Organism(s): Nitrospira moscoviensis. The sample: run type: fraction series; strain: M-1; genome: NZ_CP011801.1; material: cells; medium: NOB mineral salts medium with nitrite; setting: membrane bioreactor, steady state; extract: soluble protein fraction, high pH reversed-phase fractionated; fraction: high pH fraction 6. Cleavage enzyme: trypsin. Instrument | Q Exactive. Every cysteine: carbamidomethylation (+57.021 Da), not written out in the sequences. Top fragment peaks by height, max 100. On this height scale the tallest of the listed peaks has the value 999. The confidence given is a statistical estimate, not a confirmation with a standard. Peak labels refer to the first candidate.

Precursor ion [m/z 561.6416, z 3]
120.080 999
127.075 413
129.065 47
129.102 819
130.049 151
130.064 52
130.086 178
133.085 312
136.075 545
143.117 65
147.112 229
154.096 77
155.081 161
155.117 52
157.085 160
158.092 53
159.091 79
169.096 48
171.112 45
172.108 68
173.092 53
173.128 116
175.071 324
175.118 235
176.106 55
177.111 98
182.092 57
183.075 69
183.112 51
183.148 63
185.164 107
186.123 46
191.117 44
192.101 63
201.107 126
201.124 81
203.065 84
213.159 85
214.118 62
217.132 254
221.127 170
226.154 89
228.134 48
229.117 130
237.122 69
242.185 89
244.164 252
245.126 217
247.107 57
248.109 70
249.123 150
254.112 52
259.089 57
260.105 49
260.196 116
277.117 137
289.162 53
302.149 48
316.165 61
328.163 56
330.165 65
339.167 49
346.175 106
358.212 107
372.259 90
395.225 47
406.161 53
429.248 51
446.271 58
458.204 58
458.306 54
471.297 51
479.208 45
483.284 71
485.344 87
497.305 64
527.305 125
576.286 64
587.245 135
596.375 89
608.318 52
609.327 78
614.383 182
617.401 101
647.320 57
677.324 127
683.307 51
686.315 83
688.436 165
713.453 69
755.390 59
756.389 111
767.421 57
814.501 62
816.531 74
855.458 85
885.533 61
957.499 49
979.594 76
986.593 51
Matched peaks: 120.080 is immonium F; 129.102 is y1-H2O; 136.075 is immonium Y; 147.112 is y1; 130.086 is y1-NH3; 688.436 is y6; 587.245 is b5-H2O; 260.196 is y2; 358.212 is int(PFI); 617.401 is y5; 242.185 is y2-H2O; 686.315 is b6-H2O; 979.594 is y8; 816.531 is y7; 183.075 is b2-NH3; 172.108 is a2; 316.165 is int(APF); 458.204 is b4-H2O; 182.092 is b2-H2O; 406.161 is int(FEE); 471.297 is int(PFIL); 429.248 is int(APFI)
Sequence: QAFEEVYKAPFILK [90%]
Modified residues: none | Molecular formula: C82H123N17O21 | Matched intensity: 36% | Bonds covered: 6 of 13 | Source protein: Putative Proteasome, alpha subunit (NITMOv2_0804, A0A0K2G8P9) | Position in protein: 107-120 | Protein's organism: Nitrospira moscoviensis
Likely also present: DSPFTFTATVEIKPK [z=3] - 203.065 is b2; 244.164 is y2; 372.259 is y3; 485.344 is y4; 614.383 is y5; 713.453 is y6; 814.501 is y7; 885.533 is y8